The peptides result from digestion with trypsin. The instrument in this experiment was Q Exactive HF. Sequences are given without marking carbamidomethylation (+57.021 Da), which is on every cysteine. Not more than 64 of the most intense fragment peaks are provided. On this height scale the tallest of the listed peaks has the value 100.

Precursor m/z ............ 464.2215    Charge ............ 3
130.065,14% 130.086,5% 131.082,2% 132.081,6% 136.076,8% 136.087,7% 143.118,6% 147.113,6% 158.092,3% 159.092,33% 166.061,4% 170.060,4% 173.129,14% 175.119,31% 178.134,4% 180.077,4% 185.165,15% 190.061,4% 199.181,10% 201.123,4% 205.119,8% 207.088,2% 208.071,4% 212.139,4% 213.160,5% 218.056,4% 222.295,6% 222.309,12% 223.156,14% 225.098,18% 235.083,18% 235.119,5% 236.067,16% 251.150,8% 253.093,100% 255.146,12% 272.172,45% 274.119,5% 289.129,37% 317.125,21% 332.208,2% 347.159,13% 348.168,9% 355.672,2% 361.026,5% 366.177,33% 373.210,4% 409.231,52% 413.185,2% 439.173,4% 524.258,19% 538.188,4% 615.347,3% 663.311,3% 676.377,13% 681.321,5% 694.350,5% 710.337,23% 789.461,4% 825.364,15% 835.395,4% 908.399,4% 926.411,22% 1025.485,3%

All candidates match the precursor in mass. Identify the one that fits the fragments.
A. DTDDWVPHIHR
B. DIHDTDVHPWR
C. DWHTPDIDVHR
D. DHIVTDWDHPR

D - DHIVTDWDHPR. Number of matched b and y ions: 1 for A, 3 for B, 2 for C and 14 for D.

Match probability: 99%
Peak identities:
ion	m/z
b2	253.09
y3	409.23
y2	272.17
immonium W	159.09
b3	366.18
y1	175.12
y5	710.34
y7	926.41
y4	524.26
b2-18	235.08
a2	225.10
y6	825.36
internal IV-28	185.17
internal HI-28	223.16
internal VT-28	173.13
y5-17^2	347.16
y2-17	255.15
b3-18	348.17
y3^2	205.12
internal HI	251.15
b6	681.32
internal HP	235.12
internal IV	213.16
internal VT	201.12
y7-18	908.40
internal WDH	439.17
y8	1025.49
y1-17	158.09
b6-18	663.31
y5^2	355.67
y6^2	413.19